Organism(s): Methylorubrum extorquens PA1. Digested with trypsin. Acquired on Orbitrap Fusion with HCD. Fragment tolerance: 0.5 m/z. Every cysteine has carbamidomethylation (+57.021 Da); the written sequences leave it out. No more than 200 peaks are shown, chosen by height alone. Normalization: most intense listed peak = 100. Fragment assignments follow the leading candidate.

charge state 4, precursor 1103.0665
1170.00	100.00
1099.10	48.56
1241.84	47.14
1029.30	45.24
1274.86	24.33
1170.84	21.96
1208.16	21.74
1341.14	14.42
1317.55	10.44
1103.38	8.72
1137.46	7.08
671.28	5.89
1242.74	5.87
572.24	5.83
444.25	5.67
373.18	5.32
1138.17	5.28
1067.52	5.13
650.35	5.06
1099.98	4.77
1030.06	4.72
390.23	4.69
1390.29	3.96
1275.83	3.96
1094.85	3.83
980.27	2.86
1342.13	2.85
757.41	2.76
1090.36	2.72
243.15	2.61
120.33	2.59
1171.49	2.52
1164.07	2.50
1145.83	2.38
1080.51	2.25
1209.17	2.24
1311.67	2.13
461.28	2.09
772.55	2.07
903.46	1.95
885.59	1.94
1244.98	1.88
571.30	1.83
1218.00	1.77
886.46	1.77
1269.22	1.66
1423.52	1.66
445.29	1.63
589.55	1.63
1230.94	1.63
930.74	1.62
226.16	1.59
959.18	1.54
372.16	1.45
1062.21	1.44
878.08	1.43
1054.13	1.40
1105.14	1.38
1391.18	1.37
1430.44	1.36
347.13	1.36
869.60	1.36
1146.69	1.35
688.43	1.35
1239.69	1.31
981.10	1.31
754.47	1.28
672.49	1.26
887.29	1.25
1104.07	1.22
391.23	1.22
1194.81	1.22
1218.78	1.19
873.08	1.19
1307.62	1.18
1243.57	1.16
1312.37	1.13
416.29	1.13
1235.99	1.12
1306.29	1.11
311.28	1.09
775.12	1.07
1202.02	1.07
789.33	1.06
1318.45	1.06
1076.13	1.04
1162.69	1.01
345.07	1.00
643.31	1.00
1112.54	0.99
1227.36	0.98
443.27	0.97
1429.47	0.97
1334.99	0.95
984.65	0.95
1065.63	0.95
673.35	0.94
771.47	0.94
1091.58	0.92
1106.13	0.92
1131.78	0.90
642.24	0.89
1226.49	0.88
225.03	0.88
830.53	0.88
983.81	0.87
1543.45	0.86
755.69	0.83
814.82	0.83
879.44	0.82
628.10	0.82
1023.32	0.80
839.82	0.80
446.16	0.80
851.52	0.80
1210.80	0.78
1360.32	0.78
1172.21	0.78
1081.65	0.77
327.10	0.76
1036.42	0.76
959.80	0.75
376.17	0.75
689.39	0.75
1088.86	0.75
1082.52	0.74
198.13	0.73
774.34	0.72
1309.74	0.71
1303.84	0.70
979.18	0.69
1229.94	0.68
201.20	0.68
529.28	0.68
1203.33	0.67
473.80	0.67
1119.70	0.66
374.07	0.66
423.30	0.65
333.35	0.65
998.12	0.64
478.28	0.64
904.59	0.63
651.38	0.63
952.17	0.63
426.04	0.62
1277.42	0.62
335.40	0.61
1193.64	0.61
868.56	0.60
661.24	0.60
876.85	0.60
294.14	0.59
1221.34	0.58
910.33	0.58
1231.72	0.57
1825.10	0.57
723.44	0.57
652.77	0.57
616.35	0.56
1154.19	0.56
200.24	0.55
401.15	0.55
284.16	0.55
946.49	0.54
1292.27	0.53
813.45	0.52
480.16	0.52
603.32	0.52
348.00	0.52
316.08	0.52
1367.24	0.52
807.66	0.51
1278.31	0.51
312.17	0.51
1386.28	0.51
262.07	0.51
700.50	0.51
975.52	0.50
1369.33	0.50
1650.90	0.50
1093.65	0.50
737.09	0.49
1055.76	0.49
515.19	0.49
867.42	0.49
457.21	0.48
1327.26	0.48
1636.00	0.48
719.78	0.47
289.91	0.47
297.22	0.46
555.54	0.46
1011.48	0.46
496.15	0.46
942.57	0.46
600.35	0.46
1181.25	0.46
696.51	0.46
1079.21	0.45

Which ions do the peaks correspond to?
* 1170.00 = b_21²⁺ or y_32³⁺
* 1029.30 = y_28³⁺
* 1341.14 = y_37³⁺ or b_36³⁺
* 671.28 = b_6-NH3
* 572.24 = b_5-NH3
* 444.25 = b_4-NH3
* 1067.52 = y_29³⁺
* 650.35 = y_6
* 980.27 = y_18²⁺
* 243.15 = b_2
* 120.33 = imm F
* 1145.83 = y_21²⁺
* 461.28 = b_4
* 772.55 = b_7-NH3
* 445.29 = b_4-NH3 isotope
* 651.38 = y_6 isotope

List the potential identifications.
QNFAQVTNPPIDPIREEAVMSLVSFIGPRPNLLDMEGASR, very strong

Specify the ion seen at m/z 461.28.
The ion b_4 gives the peak at m/z 461.28; it corresponds to the first 4 residues (QNFA), charge 1+.